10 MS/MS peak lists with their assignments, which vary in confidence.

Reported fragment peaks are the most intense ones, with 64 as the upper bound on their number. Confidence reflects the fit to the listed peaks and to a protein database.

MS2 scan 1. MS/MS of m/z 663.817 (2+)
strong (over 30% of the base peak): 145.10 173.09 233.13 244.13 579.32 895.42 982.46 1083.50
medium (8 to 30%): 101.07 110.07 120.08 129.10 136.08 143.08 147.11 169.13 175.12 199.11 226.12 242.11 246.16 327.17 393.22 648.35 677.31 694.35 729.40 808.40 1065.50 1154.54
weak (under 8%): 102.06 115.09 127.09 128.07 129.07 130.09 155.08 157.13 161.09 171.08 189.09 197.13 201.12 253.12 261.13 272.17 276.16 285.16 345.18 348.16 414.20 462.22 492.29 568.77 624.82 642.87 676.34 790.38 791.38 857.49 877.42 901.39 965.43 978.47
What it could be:
* TAATSSNN[Deamidated]SVFAR: very strong
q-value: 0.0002
From protein: LD36945p (Dmel\CG16812, Q9VK18)
Labelled peaks: 175.12 is y1, 246.16 is y2, 393.22 is y3, 492.29 is y4, 579.32 is y5, 694.35 is y6, 808.40 is y7, 895.42 is y8, 982.46 is y9, 1083.50 is y10, 1154.54 is y11, 173.09 is b2, 244.13 is b3, 345.18 is b4, 676.34 is y6-H2O, 790.38 is y7-H2O, 877.42 is y8-H2O, 965.43 is y9-NH3, 1065.50 is y10-H2O, 568.77 is y11-H2O 2+, 155.08 is b2-H2O, 226.12 is b3-H2O, 327.17 is b4-H2O, 414.20 is b5-H2O, 145.10 is a2, 115.09 is int(AA-CO), 143.08 is int(AA), 161.09 is int(TS-CO), 171.08 is int(TS-H2O), 189.09 is int(TS), 120.08 is imm F

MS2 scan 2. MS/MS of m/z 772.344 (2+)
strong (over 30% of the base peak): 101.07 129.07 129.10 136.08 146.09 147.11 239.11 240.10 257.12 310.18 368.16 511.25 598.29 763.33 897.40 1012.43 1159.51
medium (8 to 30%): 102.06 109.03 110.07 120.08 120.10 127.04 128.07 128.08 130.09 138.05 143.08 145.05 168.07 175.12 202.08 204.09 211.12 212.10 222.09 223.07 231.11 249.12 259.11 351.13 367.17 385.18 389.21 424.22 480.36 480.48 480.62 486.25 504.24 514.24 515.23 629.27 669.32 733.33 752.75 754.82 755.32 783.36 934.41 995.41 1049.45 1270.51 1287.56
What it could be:
* QQQFN[Deamidated]NNASSNYK: strong
* QQQFNN[Deamidated]NASSNYK: very weak
The doubt is over which residue is modified.
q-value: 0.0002
From protein: LD07162p (vig, Q9V426)
Labelled peaks under the best match: 147.11 is y1, 310.18 is y2, 424.22 is y3, 511.25 is y4, 598.29 is y5, 669.32 is y6, 783.36 is y7, 897.40 is y8, 1012.43 is y9, 1159.51 is y10, 1287.56 is y11, 257.12 is b2, 385.18 is b3, 129.10 is y1-H2O, 130.09 is y1-NH3, 995.41 is y9-NH3, 239.11 is b2-H2O, 240.10 is b2-NH3, 367.17 is b3-H2O, 368.16 is b3-NH3, 514.24 is b4-H2O, 515.23 is b4-NH3, 629.27 is b5-H2O, 101.07 is a1, 763.33 is prec-H2O 2+, 202.08 is int(SN), 120.08 is imm F, 136.08 is imm Y

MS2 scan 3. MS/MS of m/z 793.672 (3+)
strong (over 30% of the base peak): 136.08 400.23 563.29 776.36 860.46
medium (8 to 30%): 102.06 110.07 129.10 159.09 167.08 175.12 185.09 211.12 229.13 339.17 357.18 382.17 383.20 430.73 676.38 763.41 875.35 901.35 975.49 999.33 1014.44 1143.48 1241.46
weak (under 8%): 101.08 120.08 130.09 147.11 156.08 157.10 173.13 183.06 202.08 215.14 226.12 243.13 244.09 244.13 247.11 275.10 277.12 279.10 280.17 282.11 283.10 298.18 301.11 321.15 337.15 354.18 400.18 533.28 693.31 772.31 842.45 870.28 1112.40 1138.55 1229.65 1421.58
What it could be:
* KESNS[Phospho]EDELEYDPSLYPQR: weak
* KES[Phospho]NSEDELEYDPSLYPQR: weak
The doubt is over which residue is modified.
Labelled peaks under the best match: 175.12 is y1, 400.23 is y3, 563.29 is y4, 676.38 is y5, 763.41 is y6, 860.46 is y7, 430.73 is y7 2+, 975.49 is y8, 1138.55 is y9, 870.28 is b7, 999.33 is b8, 1112.40 is b9, 1241.46 is b10, 383.20 is y3-NH3, 842.45 is y7-H2O, 772.31 is b7-H3PO4, 901.35 is b8-H3PO4, 1014.44 is b9-H3PO4, 1143.48 is b10-H3PO4, 1421.58 is b12-H3PO4, 157.10 is int(PS-CO), 167.08 is int(PS-H2O), 185.09 is int(PS), 202.08 is int(SN), 215.14 is int(EL-CO), 226.12 is int(PQ), 243.13 is int(EL), 279.10 is int(YD), 280.17 is int(PSL-H2O), 298.18 is int(PSL), 102.06 is imm E, 136.08 is imm Y

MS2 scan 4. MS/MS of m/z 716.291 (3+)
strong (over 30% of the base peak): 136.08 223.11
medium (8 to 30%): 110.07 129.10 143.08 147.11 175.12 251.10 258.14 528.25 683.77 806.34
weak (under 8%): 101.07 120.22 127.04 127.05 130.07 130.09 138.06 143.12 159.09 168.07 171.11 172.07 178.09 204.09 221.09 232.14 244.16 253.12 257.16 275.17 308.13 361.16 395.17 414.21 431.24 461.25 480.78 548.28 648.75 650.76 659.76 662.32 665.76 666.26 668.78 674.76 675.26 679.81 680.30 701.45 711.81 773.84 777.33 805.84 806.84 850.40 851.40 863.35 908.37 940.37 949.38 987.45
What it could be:
* SYGNN[Deamidated]GMSSNM[Oxidation]HSTNSWQK: strong
* SYGNN[Deamidated]GM[Oxidation]SSNMHSTNSWQK: very weak
The doubt is over which residue is modified.
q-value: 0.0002
From protein: RE24907p (Saf-B, Q8IGV1)
Labelled peaks under the best match: 147.11 is y1, 275.17 is y2, 461.25 is y3, 548.28 is y4, 662.32 is y5, 850.40 is y7, 987.45 is y8, 711.81 is y12 2+, 777.33 is y13 2+, 805.84 is y14 2+, 863.35 is y15 2+, 251.10 is b2, 308.13 is b3, 129.10 is y1-H2O, 130.09 is y1-NH3, 257.16 is y2-H2O, 258.14 is y2-NH3, 679.81 is y12-CH4SO 2+, 773.84 is y14-CH4SO 2+, 940.37 is y17-NH3 2+, 223.11 is a2, 172.07 is int(GN), 221.09 is int(YG), 101.07 is imm Q, 110.07 is imm H, 136.08 is imm Y, 159.09 is imm W, 806.34 is y14 2+ isotope

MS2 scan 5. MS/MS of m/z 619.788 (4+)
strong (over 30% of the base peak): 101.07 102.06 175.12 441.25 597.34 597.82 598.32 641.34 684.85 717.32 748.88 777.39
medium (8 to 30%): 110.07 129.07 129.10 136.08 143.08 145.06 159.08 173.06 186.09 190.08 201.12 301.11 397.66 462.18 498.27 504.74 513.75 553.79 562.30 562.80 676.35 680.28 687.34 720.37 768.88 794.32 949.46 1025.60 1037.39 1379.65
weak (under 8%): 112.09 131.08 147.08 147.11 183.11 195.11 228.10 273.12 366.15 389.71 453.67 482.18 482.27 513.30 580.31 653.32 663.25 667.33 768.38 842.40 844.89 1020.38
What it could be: unassigned

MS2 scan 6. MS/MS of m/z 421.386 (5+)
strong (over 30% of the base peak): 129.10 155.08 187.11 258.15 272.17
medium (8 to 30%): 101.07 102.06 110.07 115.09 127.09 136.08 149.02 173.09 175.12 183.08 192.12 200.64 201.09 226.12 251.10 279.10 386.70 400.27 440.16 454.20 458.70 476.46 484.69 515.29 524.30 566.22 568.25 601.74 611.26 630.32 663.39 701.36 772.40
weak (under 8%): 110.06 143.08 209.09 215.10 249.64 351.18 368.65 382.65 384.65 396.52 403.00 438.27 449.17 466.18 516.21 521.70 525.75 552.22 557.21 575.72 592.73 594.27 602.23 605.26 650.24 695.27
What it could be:
* EAAEEDRN[Deamidated]HDYAADDKPR: moderate
* EAAEEDR[Deamidated]NHDYAADDKPR: very weak
The doubt is over which residue is modified.
From protein: FACT complex subunit spt16 (dre4, Q8IRG6)
Labelled peaks under the best match: 175.12 is y1, 272.17 is y2, 400.27 is y3, 200.64 is y3 2+, 515.29 is y4, 258.15 is y4 2+, 630.32 is y5, 701.36 is y6, 351.18 is y6 2+, 772.40 is y7, 386.70 is y7 2+, 525.75 is y9 2+, 594.27 is y10 2+, 396.52 is y10 3+, 568.25 is y14 3+, 201.09 is b2, 192.12 is y3-NH3 2+, 249.64 is y4-NH3 2+, 183.08 is b2-H2O, 575.72 is b10-H2O 2+, 102.06 is a1, 173.09 is a2, 115.09 is int(AA-CO), 143.08 is int(AA), 251.10 is int(DY-CO), 279.10 is int(DY), 516.21 is int(EDRN[Deamidated]), 110.07 is imm H, 136.08 is imm Y

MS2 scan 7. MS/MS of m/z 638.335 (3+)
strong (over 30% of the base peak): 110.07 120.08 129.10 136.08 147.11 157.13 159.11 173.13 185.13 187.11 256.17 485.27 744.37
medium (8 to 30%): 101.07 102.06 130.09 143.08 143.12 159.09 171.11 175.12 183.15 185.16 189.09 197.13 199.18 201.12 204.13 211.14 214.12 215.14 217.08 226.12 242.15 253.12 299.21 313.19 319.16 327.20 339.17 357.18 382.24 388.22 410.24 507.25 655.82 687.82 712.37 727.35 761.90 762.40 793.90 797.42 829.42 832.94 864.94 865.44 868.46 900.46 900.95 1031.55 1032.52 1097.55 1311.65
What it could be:
* LAAAVLGGVEQIHM[Oxidation]PPGSK with a sodium ion in place of a proton (+21.982 Da) (unlocalised): strong
From protein: rRNA 2'-O-methyltransferase fibrillarin (Fib, Q9W1V3)
Labelled peaks: 147.11 is y1, 388.22 is y4, 485.27 is y5, 687.82 is y13 2+, 744.37 is y14 2+, 793.90 is y15 2+, 829.42 is y16 2+, 864.94 is y17 2+, 900.46 is y18 2+, 185.13 is b2, 256.17 is b3, 327.20 is b4, 1031.55 is b11, 129.10 is y1-H2O, 130.09 is y1-NH3, 655.82 is y13-CH4SO 2+, 712.37 is y14-CH4SO 2+, 761.90 is y15-CH4SO 2+, 797.42 is y16-CH4SO 2+, 832.94 is y17-CH4SO 2+, 868.46 is y18-CH4SO 2+, 157.13 is a2, 299.21 is a4, 214.12 is int(AAA), 242.15 is int(AAV), 313.19 is int(AAAV), 339.17 is int(PPGS), 101.07 is imm Q, 110.07 is imm H, 762.40 is y15-CH4SO 2+ isotope, 865.44 is y17 2+ isotope

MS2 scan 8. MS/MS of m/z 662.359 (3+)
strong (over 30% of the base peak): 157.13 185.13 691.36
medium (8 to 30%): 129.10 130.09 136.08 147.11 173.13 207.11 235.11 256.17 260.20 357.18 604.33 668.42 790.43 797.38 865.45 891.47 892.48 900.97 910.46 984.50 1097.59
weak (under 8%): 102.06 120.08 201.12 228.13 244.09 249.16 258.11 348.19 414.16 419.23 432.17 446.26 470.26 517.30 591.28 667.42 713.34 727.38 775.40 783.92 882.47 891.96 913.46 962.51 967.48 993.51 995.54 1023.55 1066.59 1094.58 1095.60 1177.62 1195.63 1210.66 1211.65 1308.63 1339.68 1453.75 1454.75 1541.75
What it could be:
* AIAYLNELLATVSSAGEIK and a sodium ion in place of a proton (+21.982 Da), position not fixed by the fragments: strong
Labelled peaks: 147.11 is y1, 260.20 is y2, 446.26 is y4, 517.30 is y5, 604.33 is y6, 691.36 is y7, 790.43 is y8, 891.47 is y9, 962.51 is y10, 1453.75 is y14, 727.38 is y14 2+, 783.92 is y15 2+, 865.45 is y16 2+, 900.97 is y17 2+, 185.13 is b2, 256.17 is b3, 419.23 is b4, 797.38 is b7, 910.46 is b8, 1023.55 is b9, 1094.58 is b10, 1195.63 is b11, 129.10 is y1-H2O, 130.09 is y1-NH3, 891.96 is y17-H2O 2+, 1177.62 is b11-H2O, 157.13 is a2, 882.47 is a8, 1066.59 is a10, 173.13 is int(TV-CO), 201.12 is int(TV), 207.11 is int(AY-CO), 228.13 is int(LN), 235.11 is int(AY), 258.11 is int(AGE), 348.19 is int(IAY), 102.06 is imm E, 136.08 is imm Y, 892.48 is y9 isotope, 1454.75 is y14 isotope

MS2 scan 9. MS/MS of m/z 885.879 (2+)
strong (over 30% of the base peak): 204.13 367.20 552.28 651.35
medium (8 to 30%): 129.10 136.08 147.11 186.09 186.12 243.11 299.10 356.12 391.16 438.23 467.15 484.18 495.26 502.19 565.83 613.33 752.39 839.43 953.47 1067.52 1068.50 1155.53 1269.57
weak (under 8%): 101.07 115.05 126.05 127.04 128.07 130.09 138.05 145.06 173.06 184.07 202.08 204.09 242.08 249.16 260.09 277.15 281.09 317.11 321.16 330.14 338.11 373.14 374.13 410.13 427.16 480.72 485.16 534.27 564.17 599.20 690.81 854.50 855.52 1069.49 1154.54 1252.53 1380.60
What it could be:
* DGSGGQNSN[Deamidated]NSTVGGAYGK: strong
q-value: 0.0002
Labelled peaks: 147.11 is y1, 204.13 is y2, 367.20 is y3, 438.23 is y4, 495.26 is y5, 552.28 is y6, 651.35 is y7, 752.39 is y8, 839.43 is y9, 953.47 is y10, 1068.50 is y11, 1155.53 is y12, 1269.57 is y13, 173.06 is b2, 260.09 is b3, 317.11 is b4, 374.13 is b5, 502.19 is b6, 129.10 is y1-H2O, 130.09 is y1-NH3, 186.12 is y2-H2O, 1380.60 is y14-NH3, 242.08 is b3-H2O, 299.10 is b4-H2O, 356.12 is b5-H2O, 484.18 is b6-H2O, 485.16 is b6-NH3, 599.20 is b7-NH3, 145.06 is a2, 115.05 is int(GG), 184.07 is int(NS-H2O), 186.09 is int(GQ), 202.08 is int(NS), 243.11 is int(QN), 330.14 is int(QNS), 101.07 is imm Q, 136.08 is imm Y

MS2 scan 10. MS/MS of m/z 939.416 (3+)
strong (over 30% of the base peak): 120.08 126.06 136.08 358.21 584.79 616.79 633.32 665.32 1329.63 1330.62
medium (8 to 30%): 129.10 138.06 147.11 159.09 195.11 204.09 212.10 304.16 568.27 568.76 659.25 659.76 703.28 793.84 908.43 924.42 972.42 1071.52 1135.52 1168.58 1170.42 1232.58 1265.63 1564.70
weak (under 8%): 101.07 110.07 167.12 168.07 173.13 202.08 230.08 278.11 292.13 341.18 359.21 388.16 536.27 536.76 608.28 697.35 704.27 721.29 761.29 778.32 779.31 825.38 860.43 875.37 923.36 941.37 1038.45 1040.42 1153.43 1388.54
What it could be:
* GGYGGGSGQGYNN[Deamidated]FAVPPPNYQQM[Oxidation]PNK: weak
* GGYGGGSGQGYN[Deamidated]NFAVPPPNYQQM[Oxidation]PNK: weak
The doubt is over which residue is modified.
From protein: RNA-binding protein cabeza (caz, Q27294)
Labelled peaks under the best match: 147.11 is y1, 358.21 is y3, 924.42 is y7, 1135.52 is y9, 568.27 is y9 2+, 1232.58 is y10, 616.79 is y10 2+, 1329.63 is y11, 665.32 is y11 2+, 278.11 is b3, 721.29 is b9, 778.32 is b10, 941.37 is b11, 1388.54 is b15, 129.10 is y1-H2O, 341.18 is y3-NH3, 1071.52 is y9-CH4SO, 1168.58 is y10-CH4SO, 584.79 is y10-CH4SO 2+, 608.28 is y10-NH3 2+, 1265.63 is y11-CH4SO, 633.32 is y11-CH4SO 2+, 703.28 is b9-H2O, 704.27 is b9-NH3, 761.29 is b10-NH3, 923.36 is b11-H2O, 167.12 is int(PP-CO), 195.11 is int(PP), 202.08 is int(GGS), 212.10 is int(PN), 230.08 is int(NN[Deamidated]), 292.13 is int(YQ), 101.07 is imm Q, 120.08 is imm F, 136.08 is imm Y, 1330.62 is y11 isotope

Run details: The sample is from Drosophila melanogaster. Peptides were produced with trypsin as the protease. Spectra were acquired by HCD fragmentation; the instrument was Q Exactive.